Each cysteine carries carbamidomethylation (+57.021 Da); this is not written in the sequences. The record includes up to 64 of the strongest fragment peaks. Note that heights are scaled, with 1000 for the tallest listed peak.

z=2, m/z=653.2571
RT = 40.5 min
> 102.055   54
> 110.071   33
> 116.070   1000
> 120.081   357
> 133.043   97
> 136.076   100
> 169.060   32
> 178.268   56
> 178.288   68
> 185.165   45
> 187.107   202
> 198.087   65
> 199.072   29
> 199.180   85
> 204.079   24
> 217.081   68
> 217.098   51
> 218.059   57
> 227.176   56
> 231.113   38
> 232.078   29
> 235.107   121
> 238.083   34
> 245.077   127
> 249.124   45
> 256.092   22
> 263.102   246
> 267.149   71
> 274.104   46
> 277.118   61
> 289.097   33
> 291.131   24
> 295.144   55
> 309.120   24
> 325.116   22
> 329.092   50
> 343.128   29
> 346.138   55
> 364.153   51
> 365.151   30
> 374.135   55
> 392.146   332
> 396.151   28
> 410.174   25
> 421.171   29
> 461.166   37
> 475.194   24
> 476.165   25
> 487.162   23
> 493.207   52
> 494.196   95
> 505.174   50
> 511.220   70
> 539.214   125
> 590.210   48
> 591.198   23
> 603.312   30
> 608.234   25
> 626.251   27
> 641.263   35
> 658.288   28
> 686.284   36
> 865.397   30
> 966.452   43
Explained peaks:
ion	m/z
y1	116.070
y2	187.107
b2	263.102
b3	392.146
b4	539.214
b5	686.284
b3-H2O	374.135
a2	235.107
a3	364.153
a4	511.220
a5	658.288
internal SE-H2O	199.072
internal SE	217.081
internal GC	218.059
internal DE	245.077
internal EF-CO	249.124
internal SEG-H2O	256.092
internal FF-CO	267.149
internal SEG	274.104
internal EF	277.118
internal GCA	289.097
internal FF	295.144
internal FSEG	421.171
immonium E	102.055
immonium F	120.081
immonium C(cam)	133.043
First choice: FDEFFSEGCAP (99%)
Elemental formula: C59H76N12O20S; Theoretical neutral mass: 1304.5020 Da; Share of listed intensity explained: 69%; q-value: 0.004; Organism: Homo sapiens; Neutral mass: 1304.500 Da

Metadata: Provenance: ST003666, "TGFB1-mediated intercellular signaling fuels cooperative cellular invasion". organism=Homo sapiens. The sample: material: conditioned medium; strain: follower subpopulation. The protease used was trypsin. The peptide ions were fragmented by HCD; the mass spectrometer was Thermo Orbitrap Fusion Lumos Tribrid.